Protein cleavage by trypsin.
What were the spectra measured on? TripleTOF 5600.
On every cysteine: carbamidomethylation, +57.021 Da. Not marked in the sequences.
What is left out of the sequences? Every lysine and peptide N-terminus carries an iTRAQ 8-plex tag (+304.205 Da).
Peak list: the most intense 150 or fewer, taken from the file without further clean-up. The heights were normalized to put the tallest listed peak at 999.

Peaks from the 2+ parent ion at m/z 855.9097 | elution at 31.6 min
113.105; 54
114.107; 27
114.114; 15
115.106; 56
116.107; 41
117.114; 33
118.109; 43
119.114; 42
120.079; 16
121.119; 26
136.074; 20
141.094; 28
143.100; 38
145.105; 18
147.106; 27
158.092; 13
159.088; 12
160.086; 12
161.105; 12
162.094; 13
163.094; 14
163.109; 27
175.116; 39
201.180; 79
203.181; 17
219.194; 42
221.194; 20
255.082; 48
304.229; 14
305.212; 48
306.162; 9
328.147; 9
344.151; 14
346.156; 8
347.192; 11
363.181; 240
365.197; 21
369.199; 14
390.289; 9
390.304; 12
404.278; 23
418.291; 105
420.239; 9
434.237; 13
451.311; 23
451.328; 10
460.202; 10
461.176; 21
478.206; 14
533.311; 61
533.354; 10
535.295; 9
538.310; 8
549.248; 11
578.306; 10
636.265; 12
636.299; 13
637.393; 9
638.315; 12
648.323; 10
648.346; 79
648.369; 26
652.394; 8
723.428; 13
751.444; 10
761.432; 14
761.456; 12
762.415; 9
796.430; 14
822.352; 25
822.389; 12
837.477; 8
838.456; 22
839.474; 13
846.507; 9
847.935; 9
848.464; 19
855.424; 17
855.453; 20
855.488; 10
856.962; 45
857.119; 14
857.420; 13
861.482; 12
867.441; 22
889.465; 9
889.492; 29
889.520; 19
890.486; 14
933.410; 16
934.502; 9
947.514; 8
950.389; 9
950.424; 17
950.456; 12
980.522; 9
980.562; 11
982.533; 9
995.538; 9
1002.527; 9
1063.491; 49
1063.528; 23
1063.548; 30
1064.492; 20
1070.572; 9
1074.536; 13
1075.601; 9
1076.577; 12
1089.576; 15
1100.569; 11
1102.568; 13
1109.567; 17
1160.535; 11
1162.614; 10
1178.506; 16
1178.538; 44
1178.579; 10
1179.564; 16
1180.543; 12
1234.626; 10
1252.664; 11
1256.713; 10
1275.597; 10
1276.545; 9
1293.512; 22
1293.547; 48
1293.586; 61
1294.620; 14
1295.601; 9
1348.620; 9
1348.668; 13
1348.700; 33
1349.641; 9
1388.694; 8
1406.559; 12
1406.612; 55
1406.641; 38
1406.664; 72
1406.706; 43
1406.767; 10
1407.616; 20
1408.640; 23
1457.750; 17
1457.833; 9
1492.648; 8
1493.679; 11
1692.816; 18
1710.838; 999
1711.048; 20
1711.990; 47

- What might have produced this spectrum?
  IDDLQWSADGMR, probability 0.99

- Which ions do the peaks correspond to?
  precursor: 1710.838
y3: 363.181
b1: 418.291
b3: 648.346
reporter: 115.106
reporter: 113.105
y9: 1063.491
tag ion: 305.212
y11: 1293.547
y10: 1178.538
reporter: 118.109
reporter: 119.114
reporter: 116.107
y1: 175.116
reporter: 117.114
b5: 889.492
reporter: 114.107
reporter: 121.119
y7: 822.352
y4-NH3: 461.176
y9 M+1: 1064.492
y8: 950.424
reporter: 114.114
y4: 478.206
b4: 761.432
y1-NH3: 158.092
b9: 1348.668
y6: 636.265
a1: 390.304
y5: 549.248
y10-H2O: 1160.535
y4-H2O: 460.202
b7: 1162.614
y2: 306.162
y11-NH3: 1276.545
y3-NH3: 346.156

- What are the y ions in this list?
  y1, y2, y3, y4, y5, y6, y7, y8, y9, y10 and y11.

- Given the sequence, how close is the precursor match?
  Computed m/z 855.9248, giving -17.6 ppm error.

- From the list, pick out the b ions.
  b1, b3, b4, b5, b7 and b9.

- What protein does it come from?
  Uncharacterized protein (Ahy_A09g042154, A0A445BEX1), residues 173 to 184 (other genes whose proteins hold it: 1).